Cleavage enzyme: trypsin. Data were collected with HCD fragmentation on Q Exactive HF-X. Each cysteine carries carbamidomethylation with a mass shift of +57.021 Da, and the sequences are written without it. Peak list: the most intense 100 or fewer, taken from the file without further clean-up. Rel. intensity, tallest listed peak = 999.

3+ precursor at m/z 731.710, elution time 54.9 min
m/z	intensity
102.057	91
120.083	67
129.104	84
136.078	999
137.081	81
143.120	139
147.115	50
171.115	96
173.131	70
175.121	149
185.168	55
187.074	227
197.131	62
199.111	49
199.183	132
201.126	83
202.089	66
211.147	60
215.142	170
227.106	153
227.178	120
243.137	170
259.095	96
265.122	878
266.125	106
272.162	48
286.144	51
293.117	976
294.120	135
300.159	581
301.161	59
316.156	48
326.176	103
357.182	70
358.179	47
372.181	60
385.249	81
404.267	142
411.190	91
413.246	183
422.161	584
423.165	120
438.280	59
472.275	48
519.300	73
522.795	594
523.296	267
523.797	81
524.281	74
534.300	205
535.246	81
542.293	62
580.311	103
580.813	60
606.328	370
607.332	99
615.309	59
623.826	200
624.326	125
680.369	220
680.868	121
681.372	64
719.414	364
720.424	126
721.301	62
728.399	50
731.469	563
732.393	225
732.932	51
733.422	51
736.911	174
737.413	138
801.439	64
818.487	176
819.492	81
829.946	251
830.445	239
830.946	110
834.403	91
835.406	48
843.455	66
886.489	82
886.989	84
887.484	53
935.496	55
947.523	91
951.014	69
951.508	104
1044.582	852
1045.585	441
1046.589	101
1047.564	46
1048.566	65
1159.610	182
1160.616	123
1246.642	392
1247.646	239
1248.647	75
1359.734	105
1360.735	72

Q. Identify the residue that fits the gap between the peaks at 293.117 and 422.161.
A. The peaks are 129.044 apart, matching glutamate (E) with residue mass 129.043.

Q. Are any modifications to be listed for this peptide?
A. No, none.

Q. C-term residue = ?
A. R = arginine.

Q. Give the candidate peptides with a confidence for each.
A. YEELGELLSDPEVISDTKR
Est. probability: 99%

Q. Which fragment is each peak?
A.
136.078 → imm(Y)
293.117 → b2
265.122 → a2
1044.582 → y9
522.795 → y9^2
422.161 → b3
300.159 → internal-ELG
1045.585 → y9 isotope
1246.642 → y11
606.328 → y5
719.414 → y6
523.296 → y9^2 isotope
829.946 → y15^2
830.445 → y15^2 isotope
1247.646 → y11 isotope
187.074 → internal-GE
680.369 → y12^2
623.826 → y11^2
413.246 → internal-LGEL
1159.610 → y10
818.487 → y7
736.911 → y13^2
243.137 → internal-EL
215.142 → internal-EL-28
227.106 → internal-PE
175.121 → y1
404.267 → y3
143.120 → internal-LG-28
737.413 → y13^2 isotope
294.120 → b2 isotope
199.183 → internal-LL-28
720.424 → y6 isotope
624.326 → y11^2 isotope
1160.616 → y10 isotope
680.868 → y12^2 isotope
227.178 → internal-LL
423.165 → b3 isotope
830.946 → y15^2 2nd isotope
266.125 → a2 isotope
1359.734 → y12
951.508 → y17^2 isotope
580.311 → y10^2
326.176 → internal-PEV
1046.589 → y9 2nd isotope
607.332 → y5 isotope
259.095 → internal-EE
171.115 → internal-LG
947.523 → y8
102.057 → imm(E)
834.403 → b7
886.989 → y16^2 isotope
201.126 → internal-LS
886.489 → y16^2
137.081 → imm(Y) isotope
819.492 → y7 isotope
535.246 → b4
523.797 → y9^2 2nd isotope
1248.647 → y11 2nd isotope
519.300 → y4
1360.735 → y12 isotope
173.131 → internal-LS-28
951.014 → y17^2
681.372 → y12^2 2nd isotope
801.439 → y14^2
580.813 → y10^2 isotope
372.181 → internal-EEL
301.161 → internal-ELG isotope
615.309 → y11-17^2
887.484 → y16^2 2nd isotope
728.399 → y13-17^2
199.111 → internal-PE-28
316.156 → internal-LSD
835.406 → b7 isotope

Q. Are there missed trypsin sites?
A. 1 in total, after K18.

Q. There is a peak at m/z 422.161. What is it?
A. Ion: b3. m/z: 422.161. Corresponds to the first 3 residues (YEE), charge 1+.